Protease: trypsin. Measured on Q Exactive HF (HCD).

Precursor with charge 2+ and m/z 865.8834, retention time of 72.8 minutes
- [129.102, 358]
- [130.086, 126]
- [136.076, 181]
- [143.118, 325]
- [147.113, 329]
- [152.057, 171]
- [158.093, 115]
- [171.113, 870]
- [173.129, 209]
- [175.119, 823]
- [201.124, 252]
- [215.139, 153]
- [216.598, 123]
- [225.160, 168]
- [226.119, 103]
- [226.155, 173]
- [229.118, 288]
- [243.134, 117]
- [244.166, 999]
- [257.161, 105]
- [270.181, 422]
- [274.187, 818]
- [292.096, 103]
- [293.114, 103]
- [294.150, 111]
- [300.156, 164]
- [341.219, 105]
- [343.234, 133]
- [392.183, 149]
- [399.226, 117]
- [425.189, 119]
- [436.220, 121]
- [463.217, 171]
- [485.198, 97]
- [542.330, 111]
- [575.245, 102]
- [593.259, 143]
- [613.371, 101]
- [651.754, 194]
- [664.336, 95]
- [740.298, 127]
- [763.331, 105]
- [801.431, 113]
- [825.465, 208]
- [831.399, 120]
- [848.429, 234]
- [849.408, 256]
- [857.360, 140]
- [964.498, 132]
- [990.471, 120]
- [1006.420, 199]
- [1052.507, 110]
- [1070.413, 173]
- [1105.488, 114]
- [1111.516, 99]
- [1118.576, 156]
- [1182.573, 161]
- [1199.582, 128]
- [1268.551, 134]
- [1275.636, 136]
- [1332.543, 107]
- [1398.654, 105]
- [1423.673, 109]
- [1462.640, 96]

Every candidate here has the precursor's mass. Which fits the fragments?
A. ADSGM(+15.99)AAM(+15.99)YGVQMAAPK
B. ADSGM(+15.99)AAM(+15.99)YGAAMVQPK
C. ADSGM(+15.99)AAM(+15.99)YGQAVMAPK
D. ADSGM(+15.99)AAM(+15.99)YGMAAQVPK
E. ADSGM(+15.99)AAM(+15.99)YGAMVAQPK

It is D, ADSGM(+15.99)AAM(+15.99)YGMAAQVPK. Matches (b and y ions) = 6 for A, 6 for B, 6 for C, 9 for D and 7 for E.

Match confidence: 0.99
Annotated peaks: y1 (147.113), y2 (244.166), y3 (343.234), y5 (542.330), y6 (613.371), y8 (801.431), y9 (964.498), y10 (1111.516), y11 (1182.573), y1-H2O (129.102), y1-NH3 (130.086), y2-H2O (226.155), b6-CH4SO (485.198), precursor-NH3^2 (857.360), internal SGM(+15.99) (292.096), imm. Y (136.076)